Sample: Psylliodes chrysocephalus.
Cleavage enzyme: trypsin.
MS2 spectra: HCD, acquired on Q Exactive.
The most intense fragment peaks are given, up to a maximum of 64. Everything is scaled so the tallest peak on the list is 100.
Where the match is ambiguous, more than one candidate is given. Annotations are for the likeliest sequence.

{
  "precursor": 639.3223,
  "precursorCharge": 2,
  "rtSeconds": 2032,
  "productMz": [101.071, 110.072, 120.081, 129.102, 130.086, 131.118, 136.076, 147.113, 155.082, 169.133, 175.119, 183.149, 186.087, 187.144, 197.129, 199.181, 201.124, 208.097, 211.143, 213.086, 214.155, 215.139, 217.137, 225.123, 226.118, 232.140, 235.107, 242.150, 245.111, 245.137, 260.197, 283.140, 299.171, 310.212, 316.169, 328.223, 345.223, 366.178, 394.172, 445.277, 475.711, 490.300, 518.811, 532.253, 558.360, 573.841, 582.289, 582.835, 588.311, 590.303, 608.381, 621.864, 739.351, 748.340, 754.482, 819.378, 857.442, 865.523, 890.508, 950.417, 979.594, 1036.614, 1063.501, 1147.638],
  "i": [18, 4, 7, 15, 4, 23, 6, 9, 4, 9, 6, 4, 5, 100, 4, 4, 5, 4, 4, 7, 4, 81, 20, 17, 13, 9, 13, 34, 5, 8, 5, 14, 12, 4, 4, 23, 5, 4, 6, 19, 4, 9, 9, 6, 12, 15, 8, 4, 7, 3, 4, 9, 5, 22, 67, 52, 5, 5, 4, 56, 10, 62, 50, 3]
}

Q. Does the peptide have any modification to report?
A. Yes, list carbamidomethylation on C6.

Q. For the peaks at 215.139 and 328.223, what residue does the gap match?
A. A residue mass of 113.084, that of leucine or isoleucine (L/I), matches the observed gap of 113.084.

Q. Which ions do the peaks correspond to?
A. 175.119 = y1 +R | 232.140 = y2 +G | 345.223 = y3 +I | 588.311 = y5 +NE | 748.340 = y6 +C[+57.0215] | 819.378 = y7 +A | 950.417 = y8 +M | 475.711 = y8 2+ | 1063.501 = y9 +I | 532.253 = y9 2+ | 215.139 = b2 +TI | 328.223 = b3 +I | 197.129 = b2-H2O | 310.212 = b3-H2O | 187.144 = a2 | 316.169 = int(IMA)

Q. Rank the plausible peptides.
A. TIIMAC[+57.0215]NEIGR
Assignment confidence: 0.99
Next best: n/a
Probably co-isolated: IQGPQPVIGQIK (2+), giving 147.113 = y1 | 242.150 = b2 | 260.197 = y2 | 299.171 = b3 | 445.277 = y4 | 558.360 = y5 | 754.482 = y7 | 890.508 = b9 | 979.594 = y9 | 1036.614 = y10